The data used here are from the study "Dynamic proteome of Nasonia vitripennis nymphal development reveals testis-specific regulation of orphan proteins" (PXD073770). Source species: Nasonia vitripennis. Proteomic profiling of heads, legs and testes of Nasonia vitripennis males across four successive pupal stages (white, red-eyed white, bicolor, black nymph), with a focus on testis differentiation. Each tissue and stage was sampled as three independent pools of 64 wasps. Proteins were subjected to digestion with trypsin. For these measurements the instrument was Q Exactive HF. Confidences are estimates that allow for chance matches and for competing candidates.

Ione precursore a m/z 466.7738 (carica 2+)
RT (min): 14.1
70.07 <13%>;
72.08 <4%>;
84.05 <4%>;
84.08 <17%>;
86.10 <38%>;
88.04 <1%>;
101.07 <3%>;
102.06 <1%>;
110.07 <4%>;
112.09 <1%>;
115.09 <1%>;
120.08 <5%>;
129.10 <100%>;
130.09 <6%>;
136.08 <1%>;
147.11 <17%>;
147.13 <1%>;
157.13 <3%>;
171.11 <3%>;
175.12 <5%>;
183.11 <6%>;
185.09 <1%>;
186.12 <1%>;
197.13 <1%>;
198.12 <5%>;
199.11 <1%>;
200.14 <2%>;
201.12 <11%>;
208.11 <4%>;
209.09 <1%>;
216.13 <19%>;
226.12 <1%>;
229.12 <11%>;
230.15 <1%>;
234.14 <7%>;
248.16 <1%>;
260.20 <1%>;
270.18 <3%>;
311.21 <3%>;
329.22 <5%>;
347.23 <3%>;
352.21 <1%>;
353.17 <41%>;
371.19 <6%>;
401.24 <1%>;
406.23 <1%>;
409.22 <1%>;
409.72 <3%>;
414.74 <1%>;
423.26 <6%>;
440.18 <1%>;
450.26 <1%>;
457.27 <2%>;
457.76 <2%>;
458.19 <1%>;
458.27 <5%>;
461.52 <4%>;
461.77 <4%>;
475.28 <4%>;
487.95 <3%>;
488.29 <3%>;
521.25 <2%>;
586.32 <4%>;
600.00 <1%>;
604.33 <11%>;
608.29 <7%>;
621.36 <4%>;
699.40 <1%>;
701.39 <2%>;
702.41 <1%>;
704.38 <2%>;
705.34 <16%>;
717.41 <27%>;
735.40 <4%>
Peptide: SKLEQISK
Est. probability: 0.99
Modified residues: none | Theoretical neutral mass: 931.5338 Da | Mass error: -0.9 ppm | Intensity explained: 60% | Backbone bonds with an ion: 7 of 7 | Protein: Eukaryotic translation initiation factor 2A (A0A7M6UUZ8) | Protein positions: 543-550 | Precursor neutral mass: 931.533 Da | Residues whose order the peaks leave open: none
Fragment ions:
mz,ion
147.11,y1
234.14,y2
347.23,y3
475.28,y4
604.33,y5
717.41,y6
423.26,y7++
216.13,b2
329.22,b3
458.27,b4
586.32,b5
699.40,b6
129.10,y1-H2O
130.09,y1-NH3
198.12,b2-H2O
199.11,b2-NH3
311.21,b3-H2O
457.76,precursor-H2O++
371.19,LEQ internal
84.05,immonium E-H2O
84.08,immonium K-NH3
86.10,immonium L/I
101.07,immonium Q
102.06,immonium E
Probable co-eluting peptide: LDPSDSATK (2+, m/z 467.23): b2 229.12, y2 248.16, y4 406.23, y5 521.25, y6 608.29, y7 705.34